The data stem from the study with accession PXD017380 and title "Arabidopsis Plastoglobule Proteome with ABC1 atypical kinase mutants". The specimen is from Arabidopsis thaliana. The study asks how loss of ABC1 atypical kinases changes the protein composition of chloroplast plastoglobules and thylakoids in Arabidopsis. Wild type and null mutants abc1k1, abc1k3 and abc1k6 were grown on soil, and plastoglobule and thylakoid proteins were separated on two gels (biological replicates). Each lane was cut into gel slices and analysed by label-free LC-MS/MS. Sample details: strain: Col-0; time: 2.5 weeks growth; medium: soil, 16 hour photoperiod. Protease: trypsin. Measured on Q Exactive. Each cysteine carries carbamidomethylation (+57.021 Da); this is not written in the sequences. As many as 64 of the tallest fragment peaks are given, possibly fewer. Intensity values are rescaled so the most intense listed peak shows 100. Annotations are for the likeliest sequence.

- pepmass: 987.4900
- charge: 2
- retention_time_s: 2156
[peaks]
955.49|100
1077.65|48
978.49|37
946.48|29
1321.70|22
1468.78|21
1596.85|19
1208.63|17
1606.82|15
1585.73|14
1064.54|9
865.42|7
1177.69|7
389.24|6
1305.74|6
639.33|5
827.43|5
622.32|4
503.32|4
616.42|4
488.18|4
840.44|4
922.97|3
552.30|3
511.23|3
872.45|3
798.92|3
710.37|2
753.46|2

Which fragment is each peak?
389.24,y3
488.18,b4-H2O
552.30,y4
622.32,y5-NH3
639.33,y5
710.37,y6
798.92,y13++
840.44,y14-CH4SO++
872.45,y14++
922.97,y15++
955.49,precursor-CH4SO++
978.49,precursor-H2O++
1208.63,y10
1321.70,y11
1468.78,y12
1585.73,b13
1596.85,y13

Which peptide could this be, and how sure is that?
ETM[+15.9949]QFLNDRLASYLEK
Match probability: 0.99

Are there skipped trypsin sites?
Missed after R9; count 1.

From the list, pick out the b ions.
b13.

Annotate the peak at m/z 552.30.
The signal at m/z 552.30 is annotated y4: the last 4 residues (YLEK), charge 1+.